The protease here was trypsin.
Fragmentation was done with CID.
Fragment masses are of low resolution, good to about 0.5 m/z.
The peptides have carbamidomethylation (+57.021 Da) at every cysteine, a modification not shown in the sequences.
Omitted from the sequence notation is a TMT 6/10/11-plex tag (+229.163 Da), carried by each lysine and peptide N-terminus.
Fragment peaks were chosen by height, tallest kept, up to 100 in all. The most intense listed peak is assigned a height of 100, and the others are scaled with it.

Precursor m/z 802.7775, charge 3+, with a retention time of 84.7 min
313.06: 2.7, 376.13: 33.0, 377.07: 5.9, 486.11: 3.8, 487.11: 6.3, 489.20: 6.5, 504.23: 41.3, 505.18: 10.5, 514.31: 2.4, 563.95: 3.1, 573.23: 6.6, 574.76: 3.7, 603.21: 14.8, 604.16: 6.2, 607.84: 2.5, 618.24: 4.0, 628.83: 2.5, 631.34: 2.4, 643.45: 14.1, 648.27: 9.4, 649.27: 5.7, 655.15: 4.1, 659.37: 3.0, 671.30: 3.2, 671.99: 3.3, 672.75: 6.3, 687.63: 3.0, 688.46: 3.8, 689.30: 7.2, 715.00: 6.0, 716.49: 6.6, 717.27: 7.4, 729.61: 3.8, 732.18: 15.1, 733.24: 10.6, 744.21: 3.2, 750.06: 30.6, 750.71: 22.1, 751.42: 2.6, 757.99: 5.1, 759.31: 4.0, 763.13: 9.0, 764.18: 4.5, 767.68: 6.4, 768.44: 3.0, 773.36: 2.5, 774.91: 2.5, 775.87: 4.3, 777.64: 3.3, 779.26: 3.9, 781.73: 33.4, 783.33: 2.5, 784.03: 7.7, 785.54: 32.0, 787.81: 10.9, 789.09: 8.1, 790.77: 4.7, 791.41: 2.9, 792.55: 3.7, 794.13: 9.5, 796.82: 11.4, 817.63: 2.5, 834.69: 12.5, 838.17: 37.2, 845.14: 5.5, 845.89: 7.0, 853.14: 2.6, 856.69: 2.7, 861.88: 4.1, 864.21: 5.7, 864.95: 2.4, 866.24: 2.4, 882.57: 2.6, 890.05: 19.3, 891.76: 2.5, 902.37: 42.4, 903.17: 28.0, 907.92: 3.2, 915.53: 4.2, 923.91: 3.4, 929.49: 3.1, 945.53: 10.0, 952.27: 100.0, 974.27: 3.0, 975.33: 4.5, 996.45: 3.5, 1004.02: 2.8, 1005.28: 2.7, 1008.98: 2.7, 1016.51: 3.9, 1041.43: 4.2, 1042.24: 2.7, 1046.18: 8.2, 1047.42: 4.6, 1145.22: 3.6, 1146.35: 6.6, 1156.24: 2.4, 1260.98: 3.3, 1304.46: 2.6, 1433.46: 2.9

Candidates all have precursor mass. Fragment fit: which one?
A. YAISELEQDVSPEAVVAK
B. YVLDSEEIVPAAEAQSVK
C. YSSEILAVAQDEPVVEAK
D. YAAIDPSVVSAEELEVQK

The answer is YAAIDPSVVSAEELEVQK, option D. Matching b and y ions: 5 for A, 3 for B, 2 for C and 11 for D.

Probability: 0.99
Annotated peaks:
- y1, 376.13
- y2, 504.23
- y3, 603.21
- y4, 732.18
- y6, 974.27
- b4, 648.27
- b5, 763.13
- b8, 1046.18
- b13^2+, 781.73
- b14^2+, 838.17
- b15^2+, 902.37
- b16^2+, 952.27
- b11-H2O^2+, 643.45
- p-H2O^3+, 796.82
- y1 M+1, 377.07
- y2 M+1, 505.18
- y3 M+1, 604.16
- b5 M+1, 764.18